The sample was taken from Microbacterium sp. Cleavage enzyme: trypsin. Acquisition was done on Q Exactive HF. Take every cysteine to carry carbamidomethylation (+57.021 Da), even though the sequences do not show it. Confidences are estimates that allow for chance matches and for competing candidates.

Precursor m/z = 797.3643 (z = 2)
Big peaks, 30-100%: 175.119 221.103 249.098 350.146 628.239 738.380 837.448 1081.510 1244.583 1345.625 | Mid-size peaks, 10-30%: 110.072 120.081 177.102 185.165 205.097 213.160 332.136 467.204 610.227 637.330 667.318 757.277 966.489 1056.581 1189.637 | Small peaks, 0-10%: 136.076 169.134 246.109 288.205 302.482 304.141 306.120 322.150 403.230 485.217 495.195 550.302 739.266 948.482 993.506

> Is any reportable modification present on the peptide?
Yes: cyclisation to pyroglutamate on the N-terminus.

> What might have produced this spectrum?
[Gln->pyro-Glu]-QHTYDEVTSFIDR
Confidence: very strong

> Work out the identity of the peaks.
110.072 [imm H] | 120.081 [imm F] | 136.076 [imm Y] | 175.119 [y1] | 221.103 [a2] | 249.098 [b2] | 322.150 [a3] | 332.136 [b3-H2O] | 350.146 [b3] | 403.230 [y3] | 495.195 [b4-H2O] | 550.302 [y4] | 610.227 [b5-H2O] | 628.239 [b5] | 637.330 [y5] | 738.380 [y6] | 739.266 [b6-H2O] | 757.277 [b6] | 837.448 [y7] | 948.482 [y8-H2O] | 966.489 [y8] | 1081.510 [y9] | 1244.583 [y10] | 1345.625 [y11]

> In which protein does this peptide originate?
Ribose-5-phosphate isomerase (NMQ05_09360, A0ACD4B1J0, Microbacterium maritypicum), residues 115 to 127.

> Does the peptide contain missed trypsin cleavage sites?
It has none.

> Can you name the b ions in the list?
b2, b3, b5 and b6.

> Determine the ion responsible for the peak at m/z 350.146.
At m/z 350.146: b3, corresponding to the first 3 residues (QHT), charge 1+.